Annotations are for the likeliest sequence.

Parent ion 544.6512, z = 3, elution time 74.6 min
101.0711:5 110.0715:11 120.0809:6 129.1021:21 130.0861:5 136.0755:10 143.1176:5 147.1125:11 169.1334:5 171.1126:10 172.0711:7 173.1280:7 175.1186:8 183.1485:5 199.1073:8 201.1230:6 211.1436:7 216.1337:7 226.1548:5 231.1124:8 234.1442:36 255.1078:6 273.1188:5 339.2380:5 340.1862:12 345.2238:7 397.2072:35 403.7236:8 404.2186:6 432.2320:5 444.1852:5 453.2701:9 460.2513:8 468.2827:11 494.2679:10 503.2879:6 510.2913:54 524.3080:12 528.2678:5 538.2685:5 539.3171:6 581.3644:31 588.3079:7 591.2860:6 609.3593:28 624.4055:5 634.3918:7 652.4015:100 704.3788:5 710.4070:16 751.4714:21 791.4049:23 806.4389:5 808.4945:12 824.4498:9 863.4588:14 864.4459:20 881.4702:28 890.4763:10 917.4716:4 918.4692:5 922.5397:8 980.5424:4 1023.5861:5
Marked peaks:
y1 +K: 147.1125
y2 +S: 234.1442
y3 +Y: 397.2072
y3 2+: 199.1073
y4 +L: 510.2913
y5 +V: 609.3593
y6 +T: 710.4070
y7 +N: 824.4498
y8 +G: 881.4702
y9 +V: 980.5424
b2 +KP: 226.1548
b3 +L: 339.2380
b4 +E: 468.2827
b5 +L: 581.3644
b6 +A: 652.4015
b7 +V: 751.4714
b8 +G: 808.4945
b9 +N: 922.5397
b10 +T: 1023.5861
y1-H2O: 129.1021
y1-NH3: 130.0861
y2-H2O: 216.1337
y7-H2O: 806.4389
y7-H2O 2+: 403.7236
y7-NH3 2+: 404.2186
y8-H2O: 863.4588
y8-NH3: 864.4459
y8-H2O 2+: 432.2320
b6-H2O: 634.3918
b10-H2O 2+: 503.2879
a6: 624.4055
int(AV-CO): 143.1176
int(AV): 171.1126
int(GN): 172.0711
int(TV-CO): 173.1280
int(PL-CO): 183.1485
int(TV): 201.1230
int(PL): 211.1436
int(GNT-H2O): 255.1078
int(GNT): 273.1188
int(PLE): 340.1862
int(PLEL): 453.2701
int(PLELA): 524.3080
imm(Y): 136.0755
Sequence: KPLELAVGNTVLYSK
Assignment confidence: 0.99
Lower-ranked matches: -
Modifications: none
Chemical formula: C75H126N18O22
Error: +1.4 ppm
Bond coverage: 13 of 14
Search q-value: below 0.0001
Source protein: 20 kDa chaperonin, chloroplastic (AXG93_1040s1240, A0A176VF36)
Residues: 212-226
Order not shown by the fragments: K1-P2
Looks chimeric with: QFADLHDTLQDAVR [z=3] - y1 175.1186, y3 345.2238, y4 460.2513, y5 588.3079, y8 917.4716

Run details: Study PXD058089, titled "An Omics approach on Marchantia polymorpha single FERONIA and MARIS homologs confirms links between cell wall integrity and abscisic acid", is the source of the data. Derived from Marchantia polymorpha. Sample conditions: run type: fraction series; material: thallus with rhizoids; pooled conditions: Tak-1, Tak-2, Mpfer-1, Mpmri-1; extract: strong cation exchange fractionation; fraction: SCX fraction 8. Protein digestion was performed with trypsin. Instrument and fragmentation method: Q Exactive Plus, HCD.